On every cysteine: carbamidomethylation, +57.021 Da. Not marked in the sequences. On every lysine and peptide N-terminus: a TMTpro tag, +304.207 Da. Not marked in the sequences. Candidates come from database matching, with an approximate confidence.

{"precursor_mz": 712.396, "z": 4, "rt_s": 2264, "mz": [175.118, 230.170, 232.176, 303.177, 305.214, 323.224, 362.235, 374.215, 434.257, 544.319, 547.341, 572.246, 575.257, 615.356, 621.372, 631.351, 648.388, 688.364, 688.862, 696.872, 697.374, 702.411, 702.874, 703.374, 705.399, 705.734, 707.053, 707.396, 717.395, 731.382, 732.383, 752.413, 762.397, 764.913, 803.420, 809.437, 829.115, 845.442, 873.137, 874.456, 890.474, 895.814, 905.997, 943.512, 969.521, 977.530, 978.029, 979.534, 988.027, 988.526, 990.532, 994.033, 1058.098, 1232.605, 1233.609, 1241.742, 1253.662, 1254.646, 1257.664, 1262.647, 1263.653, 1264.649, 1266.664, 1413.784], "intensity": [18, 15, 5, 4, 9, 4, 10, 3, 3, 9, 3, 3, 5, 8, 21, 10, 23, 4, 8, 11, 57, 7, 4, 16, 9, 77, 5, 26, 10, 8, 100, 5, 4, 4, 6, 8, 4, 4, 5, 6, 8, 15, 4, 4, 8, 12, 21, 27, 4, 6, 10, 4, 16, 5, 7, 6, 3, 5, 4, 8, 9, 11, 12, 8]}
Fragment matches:
m/z 175.118: y(1) +R
m/z 303.177: y(3) +GA
m/z 374.215: y(4) +A
m/z 544.319: y(6) +GL
m/z 615.356: y(7) +A
m/z 752.413: y(8) +H
m/z 809.437: y(9) +G
m/z 1241.742: y(10) +K
m/z 621.372: y(10)²⁺
m/z 1413.784: y(12) +GD
m/z 707.396: y(12)²⁺
m/z 764.913: y(13)²⁺ +N(+0.98)
m/z 1058.098: y(16)²⁺ +PGK
m/z 705.734: y(16)³⁺
m/z 829.115: y(20)³⁺
m/z 362.235: b(1) +G
m/z 732.383: b(5)
m/z 717.395: b(9)²⁺
m/z 803.420: b(11)²⁺ +GD
m/z 702.411: DPGK internal
m/z 874.456: PGKN(+0.98)GD internal
m/z 305.214: whole tag
Call: GPTGDPGKN(+0.98)GDKGHAGLAGAR, 0.99
Formula: C103[13C]21H203N31[15N]6O38; Calculated mass: 2845.5616 Da; Intensity explained: 48%; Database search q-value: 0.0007; Protein match: Collagen alpha-2(I) chain (COL1A2, P08123); Species: Homo sapiens; Measured neutral mass: 2845.555 Da; Order not shown by the fragments: P2-D5, P6-K8, G10-D11, G16-L17, G19-A20

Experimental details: This sample is of Homo sapiens origin. For digestion, trypsin was used. Instrument: Orbitrap Exploris 480; fragmentation: HCD.